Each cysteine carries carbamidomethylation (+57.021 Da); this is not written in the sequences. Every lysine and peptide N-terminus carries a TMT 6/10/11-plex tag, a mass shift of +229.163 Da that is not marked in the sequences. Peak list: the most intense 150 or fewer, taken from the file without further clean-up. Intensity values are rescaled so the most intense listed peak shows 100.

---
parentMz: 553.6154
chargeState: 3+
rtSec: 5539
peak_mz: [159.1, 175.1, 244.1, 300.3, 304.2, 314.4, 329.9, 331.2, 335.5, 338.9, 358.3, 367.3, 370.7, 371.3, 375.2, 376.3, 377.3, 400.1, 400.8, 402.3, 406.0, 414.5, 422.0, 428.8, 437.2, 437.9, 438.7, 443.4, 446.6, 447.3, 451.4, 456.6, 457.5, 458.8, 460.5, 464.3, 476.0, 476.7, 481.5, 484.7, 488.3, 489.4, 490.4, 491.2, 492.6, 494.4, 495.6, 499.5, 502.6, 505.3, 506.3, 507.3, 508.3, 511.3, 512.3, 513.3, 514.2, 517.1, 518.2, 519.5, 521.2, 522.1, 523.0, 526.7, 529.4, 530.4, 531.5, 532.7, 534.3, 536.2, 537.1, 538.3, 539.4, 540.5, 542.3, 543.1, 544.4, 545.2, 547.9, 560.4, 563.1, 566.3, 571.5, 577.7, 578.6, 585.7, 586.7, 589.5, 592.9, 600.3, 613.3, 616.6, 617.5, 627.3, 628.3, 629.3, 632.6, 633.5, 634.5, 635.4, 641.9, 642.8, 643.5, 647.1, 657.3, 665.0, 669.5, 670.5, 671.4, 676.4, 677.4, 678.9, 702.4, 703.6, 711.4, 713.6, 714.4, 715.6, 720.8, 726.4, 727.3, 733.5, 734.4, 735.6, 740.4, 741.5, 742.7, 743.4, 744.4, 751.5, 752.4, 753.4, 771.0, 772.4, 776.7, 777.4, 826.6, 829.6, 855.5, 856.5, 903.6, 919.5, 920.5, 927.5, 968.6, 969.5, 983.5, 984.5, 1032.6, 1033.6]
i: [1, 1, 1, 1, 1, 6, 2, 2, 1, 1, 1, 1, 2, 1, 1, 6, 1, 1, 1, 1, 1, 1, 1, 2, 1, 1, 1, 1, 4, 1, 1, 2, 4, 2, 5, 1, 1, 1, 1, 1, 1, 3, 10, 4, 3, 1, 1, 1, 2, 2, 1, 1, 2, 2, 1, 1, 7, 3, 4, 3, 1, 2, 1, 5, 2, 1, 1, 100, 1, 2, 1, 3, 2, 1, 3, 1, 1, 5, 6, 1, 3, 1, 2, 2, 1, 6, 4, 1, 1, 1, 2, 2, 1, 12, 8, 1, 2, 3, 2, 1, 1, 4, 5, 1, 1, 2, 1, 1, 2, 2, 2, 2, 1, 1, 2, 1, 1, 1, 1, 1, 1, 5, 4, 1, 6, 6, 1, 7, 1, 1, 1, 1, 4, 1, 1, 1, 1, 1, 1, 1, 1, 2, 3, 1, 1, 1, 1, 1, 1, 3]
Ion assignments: 490.4: y3 +WER, 627.3: y4 +H, 740.4: y5 +L, 331.2: b1 +T, 529.4: b3 +PT, 676.4: b4 +M(ox), 733.5: b5 +G, 919.5: b6 +W, 460.5: b6(2+), 491.2: y3 iso1, 530.4: b3 iso1
Proposed sequence: TPTM(ox)GWLHWER [high]
Calculated mass: 1657.8238 Da
Precursor mass error: +0.4 ppm
Matched intensity: 13%
Bond coverage: 7 of 10
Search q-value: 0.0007
Protein: Alpha-galactosidase A (GLA, P06280)
Position in protein: 39-49
Order taken from the database: P2-T3, W9-R11

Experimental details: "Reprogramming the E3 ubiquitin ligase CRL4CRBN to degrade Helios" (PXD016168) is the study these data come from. The sample originates from Homo sapiens. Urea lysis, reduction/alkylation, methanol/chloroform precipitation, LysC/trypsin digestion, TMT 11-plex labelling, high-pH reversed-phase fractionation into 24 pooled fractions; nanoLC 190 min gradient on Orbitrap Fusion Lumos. Enzymatic digestion was performed using trypsin. Fragmentation by CID; spectra measured on Orbitrap Fusion Lumos. Low-resolution MS/MS; allow 0.5 m/z on fragment masses.